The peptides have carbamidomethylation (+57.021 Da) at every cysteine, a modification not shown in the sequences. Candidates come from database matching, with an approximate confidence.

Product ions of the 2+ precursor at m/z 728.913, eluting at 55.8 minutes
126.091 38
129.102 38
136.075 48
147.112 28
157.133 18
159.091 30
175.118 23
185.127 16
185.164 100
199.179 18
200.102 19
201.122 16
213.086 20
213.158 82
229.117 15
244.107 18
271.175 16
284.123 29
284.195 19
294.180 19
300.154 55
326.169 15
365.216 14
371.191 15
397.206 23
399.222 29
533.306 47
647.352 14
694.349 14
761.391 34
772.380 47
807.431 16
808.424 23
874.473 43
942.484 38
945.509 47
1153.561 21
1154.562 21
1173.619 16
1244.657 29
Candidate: VLADLALNNPAAFK
P(correct): 99%
PTMs: none
Molecular formula: C67H109N17O19
Monoisotopic mass: 1455.8086 Da
Neutral mass: 1455.811 Da
Residues whose order the peaks leave open: V1-L2, P10-A11
Annotation: 185.164 a2; 213.158 b2; 300.154 int LAD; 945.509 y9; 533.306 y5; 874.473 y8; 129.102 y1-H2O; 761.391 y7; 1244.657 y12; 399.222 b4; 147.112 y1; 294.180 y2; 284.195 b3; 157.133 int LA-CO; 201.122 int DL-CO; 185.127 int LA; 1173.619 y11; 371.191 int ADLA; 229.117 int DL; 647.352 y6; 365.216 y3

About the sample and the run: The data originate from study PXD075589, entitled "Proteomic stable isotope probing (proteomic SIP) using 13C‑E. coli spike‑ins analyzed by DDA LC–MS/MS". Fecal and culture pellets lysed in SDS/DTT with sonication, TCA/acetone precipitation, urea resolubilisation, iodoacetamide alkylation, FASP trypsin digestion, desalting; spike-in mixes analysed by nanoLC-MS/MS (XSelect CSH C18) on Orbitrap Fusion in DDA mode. Conditions of this sample: organism: mouse gut microbiome with Escherichia coli spike-in; material: feces peptides spiked with E. coli peptides; treatment: 13C-labeled E. coli peptide spike-in; dose: 50 atom% 13C. Digest: trypsin. Fragmentation: HCD; instrument: Orbitrap Fusion.